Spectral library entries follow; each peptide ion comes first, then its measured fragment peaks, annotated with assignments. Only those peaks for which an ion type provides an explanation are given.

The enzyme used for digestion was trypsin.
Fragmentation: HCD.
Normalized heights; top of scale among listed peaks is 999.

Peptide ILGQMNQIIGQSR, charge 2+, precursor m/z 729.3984
m/z: 143.118 Int.: 46 "LG-CO internal", m/z: 171.113 Int.: 51 "LG internal", m/z: 175.119 Int.: 103 "y1"
m/z: 186.087 Int.: 158 "GQ internal", m/z: 199.180 Int.: 512 "a2", m/z: 227.175 Int.: 317 "b2"
m/z: 262.151 Int.: 136 "y2", m/z: 284.197 Int.: 46 "b3", m/z: 299.171 Int.: 173 "LGQ internal"
m/z: 317.127 Int.: 38 "GQM internal", m/z: 374.149 Int.: 56 "QMN internal", m/z: 390.210 Int.: 86 "y3"
m/z: 412.256 Int.: 99 "b4", m/z: 430.210 Int.: 59 "LGQM internal", m/z: 447.231 Int.: 800 "y4"
m/z: 487.234 Int.: 40 "MNQI internal", m/z: 543.291 Int.: 42 "b5", m/z: 560.315 Int.: 624 "y5"
m/z: 578.798 Int.: 56 "y10-H2O++", m/z: 607.800 Int.: 44 "y11-NH3++", m/z: 657.337 Int.: 39 "b6"
m/z: 672.855 Int.: 42 "y12++", m/z: 673.399 Int.: 467 "y6", m/z: 768.370 Int.: 103 "b7-NH3"
m/z: 784.433 Int.: 58 "y7-NH3", m/z: 785.397 Int.: 77 "b7", m/z: 801.457 Int.: 295 "y7"
m/z: 881.453 Int.: 47 "b8-NH3", m/z: 898.476 Int.: 124 "b8", m/z: 915.500 Int.: 745 "y8"
m/z: 1029.514 Int.: 52 "y9-NH3", m/z: 1046.539 Int.: 726 "y9", m/z: 1174.599 Int.: 91 "y10"
m/z: 1214.594 Int.: 148 "y11-NH3", m/z: 1231.619 Int.: 999 "y11", m/z: 1344.700 Int.: 67 "y12"
Conf.: 0.99

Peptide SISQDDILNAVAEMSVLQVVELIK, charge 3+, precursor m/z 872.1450
m/z: 171.113 Int.: 124 "AV internal", m/z: 173.128 Int.: 553 "a2", m/z: 185.164 Int.: 111 "VL-CO internal"
m/z: 186.088 Int.: 135 "NA internal", m/z: 187.144 Int.: 104 "y3++", m/z: 200.139 Int.: 121 "LN-CO internal"
m/z: 201.087 Int.: 277 "AE internal", m/z: 201.123 Int.: 471 "b2", m/z: 213.159 Int.: 168 "VL internal"
m/z: 228.134 Int.: 210 "LN internal", m/z: 229.118 Int.: 143 "DI internal", m/z: 242.149 Int.: 191 "LQ internal"
m/z: 260.197 Int.: 199 "y2", m/z: 285.156 Int.: 129 "NAV internal", m/z: 342.202 Int.: 133 "DIL internal"
m/z: 446.152 Int.: 156 "SQDD internal", m/z: 484.313 Int.: 153 "y4-H2O", m/z: 502.323 Int.: 579 "y4"
m/z: 601.392 Int.: 400 "y5", m/z: 628.255 Int.: 195 "b6-H2O", m/z: 700.461 Int.: 365 "y6"
m/z: 741.340 Int.: 230 "b7-H2O", m/z: 759.350 Int.: 246 "b7", m/z: 828.518 Int.: 634 "y7"
m/z: 854.426 Int.: 211 "b8-H2O", m/z: 941.601 Int.: 999 "y8", m/z: 986.476 Int.: 258 "b9"
m/z: 1039.501 Int.: 202 "b10-H2O", m/z: 1040.499 Int.: 220 "b10-H2O M+1", m/z: 1040.669 Int.: 300 "y9"
m/z: 1057.515 Int.: 701 "b10", m/z: 1127.702 Int.: 680 "y10", m/z: 1138.578 Int.: 130 "b11-H2O"
m/z: 1156.581 Int.: 269 "b11", m/z: 1199.625 Int.: 112 "a12", m/z: 1227.628 Int.: 149 "b12"
m/z: 1258.740 Int.: 337 "y11", m/z: 1387.776 Int.: 174 "y12", m/z: 1388.784 Int.: 208 "y12 M+1"
m/z: 1458.820 Int.: 435 "y13", m/z: 1628.916 Int.: 117 "y15"
Conf.: 0.90

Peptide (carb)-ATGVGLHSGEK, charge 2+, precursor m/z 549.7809
m/z: 110.071 Int.: 99 "Imm-H", m/z: 115.050 Int.: 119 "b1", m/z: 129.102 Int.: 236 "y1-H2O"
m/z: 130.086 Int.: 55 "y1-NH3", m/z: 131.081 Int.: 29 "TG-CO internal", m/z: 147.113 Int.: 159 "y1"
m/z: 159.076 Int.: 73 "TG internal", m/z: 188.103 Int.: 43 "a2", m/z: 198.087 Int.: 61 "b2-H2O"
m/z: 216.097 Int.: 80 "b2", m/z: 255.108 Int.: 312 "b3-H2O", m/z: 258.145 Int.: 47 "y2-H2O"
m/z: 273.119 Int.: 263 "b3", m/z: 276.155 Int.: 25 "y2", m/z: 333.176 Int.: 44 "y3"
m/z: 344.192 Int.: 27 "a4", m/z: 364.190 Int.: 64 "y7++", m/z: 372.188 Int.: 45 "b4"
m/z: 395.203 Int.: 24 "GLHS internal", m/z: 413.724 Int.: 86 "y8++", m/z: 420.209 Int.: 165 "y4"
m/z: 429.209 Int.: 52 "b5", m/z: 442.235 Int.: 201 "y9++", m/z: 483.752 Int.: 79 "y10-H2O++"
m/z: 492.759 Int.: 321 "y10++", m/z: 539.256 Int.: 36 "y5-H2O", m/z: 540.774 Int.: 88 "precursor-H2O++"
m/z: 557.267 Int.: 241 "y5", m/z: 670.351 Int.: 106 "y6", m/z: 679.351 Int.: 24 "b7"
m/z: 709.362 Int.: 72 "y7-H2O", m/z: 727.372 Int.: 999 "y7", m/z: 826.440 Int.: 182 "y8"
m/z: 865.450 Int.: 39 "y9-H2O", m/z: 883.462 Int.: 483 "y9", m/z: 952.446 Int.: 26 "b10"
m/z: 984.509 Int.: 184 "y10"
Conf.: 0.85